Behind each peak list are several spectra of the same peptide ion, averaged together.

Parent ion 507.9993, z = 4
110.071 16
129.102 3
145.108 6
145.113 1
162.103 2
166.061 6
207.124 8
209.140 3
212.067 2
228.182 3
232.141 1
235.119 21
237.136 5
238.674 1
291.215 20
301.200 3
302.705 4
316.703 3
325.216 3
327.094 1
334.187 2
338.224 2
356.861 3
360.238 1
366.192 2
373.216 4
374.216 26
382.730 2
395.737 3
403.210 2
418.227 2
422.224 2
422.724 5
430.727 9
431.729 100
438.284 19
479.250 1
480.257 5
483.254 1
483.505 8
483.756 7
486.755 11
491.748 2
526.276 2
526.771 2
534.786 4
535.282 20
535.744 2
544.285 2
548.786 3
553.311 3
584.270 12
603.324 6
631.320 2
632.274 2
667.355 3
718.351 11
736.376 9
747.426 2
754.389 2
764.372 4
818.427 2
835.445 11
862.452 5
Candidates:
#1 (itraq4)-SK(itraq4)QDDPHVS(ph)NDFK(itraq4) [0.99]
Formula: C76[13C]9H134N22[15N]3O30P
Theoretical neutral mass: 2027.9679 Da
Intensity explained: 73%
Residues the ladder does not order: K2-Q3, V8-S9
Labelled peaks:
  110.071 imm(H)
  145.108 tag ion
  207.124 int PH-CO
  209.140 int HV-CO
  232.141 b1
  235.119 int PH
  237.136 int HV
  291.215 y1
  316.703 b3++
  334.187 int PHV
  366.192 b7+++
  374.216 b4++
  418.227 y6-H3PO4++
  422.724 b5-H2O++
  431.729 b5++
  438.284 y2
  480.257 b6++
  483.505 precursor-H3PO4++++
  483.756 precursor-H3PO4++++ 13C
  486.755 y7-H3PO4++
  535.744 y7++
  548.786 b7++
  553.311 y3
  584.270 y8++
  631.320 int K(itraq4)QDD
  667.355 y4
  736.376 y5-H3PO4
  747.426 b4
  835.445 y6-H3PO4
  862.452 b5

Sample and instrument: The sample derives from Plasmodium falciparum. Note that fragmentation was by HCD.